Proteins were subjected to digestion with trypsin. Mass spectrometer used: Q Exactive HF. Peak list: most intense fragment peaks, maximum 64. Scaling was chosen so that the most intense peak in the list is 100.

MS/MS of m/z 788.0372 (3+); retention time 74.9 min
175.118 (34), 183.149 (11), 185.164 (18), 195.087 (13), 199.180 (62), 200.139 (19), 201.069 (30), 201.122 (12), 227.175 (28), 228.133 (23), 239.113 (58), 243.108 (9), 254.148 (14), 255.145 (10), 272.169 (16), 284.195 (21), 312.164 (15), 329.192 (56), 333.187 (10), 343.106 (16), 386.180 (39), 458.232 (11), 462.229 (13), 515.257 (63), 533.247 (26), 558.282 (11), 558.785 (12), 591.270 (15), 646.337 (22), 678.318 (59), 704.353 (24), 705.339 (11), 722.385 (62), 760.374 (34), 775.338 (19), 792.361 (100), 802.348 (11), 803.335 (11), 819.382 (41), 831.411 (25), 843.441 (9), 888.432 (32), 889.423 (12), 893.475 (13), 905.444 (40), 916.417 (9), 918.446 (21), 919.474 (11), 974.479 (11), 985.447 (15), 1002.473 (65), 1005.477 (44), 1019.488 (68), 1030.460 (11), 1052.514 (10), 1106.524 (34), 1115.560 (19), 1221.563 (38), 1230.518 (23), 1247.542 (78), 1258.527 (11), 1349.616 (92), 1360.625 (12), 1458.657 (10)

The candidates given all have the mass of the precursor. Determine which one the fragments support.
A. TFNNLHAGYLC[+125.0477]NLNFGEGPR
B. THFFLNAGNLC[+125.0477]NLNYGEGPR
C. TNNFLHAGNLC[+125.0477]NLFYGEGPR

Candidate B. Matched b and y ions by option: 5 for A, 21 for B and 7 for C.

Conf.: almost certain, 99%
Peak annotations:
175.118	y1
200.139	internal LN-CO
228.133	internal LN
239.113	b2
243.108	internal NAG
255.145	y2-NH3
272.169	y2
312.164	y3-NH3
329.192	y3
343.106	internal C[+125.0477]N
386.180	b3
458.232	y4
515.257	y5
533.247	b4
558.282	b10++
558.785	b10++ M+1
646.337	b5
678.318	y6
760.374	b6
775.338	y7-NH3
792.361	y7
831.411	b7
888.432	b8
905.444	y8
974.479	a9
985.447	b9-NH3
1002.473	b9
1019.488	y9
1115.560	b10
1230.518	y10-NH3
1247.542	y10
1360.625	y11
Likely interfering peptide: ILGADTSVDLEETGR/2 at m/z 788.40, with b2 227.175, b3 284.195, y3 333.187, y4 462.229, y5 591.270, y6 704.353, y7 819.382, y8 918.446, y9 1005.477, y10 1106.524, y13 1349.616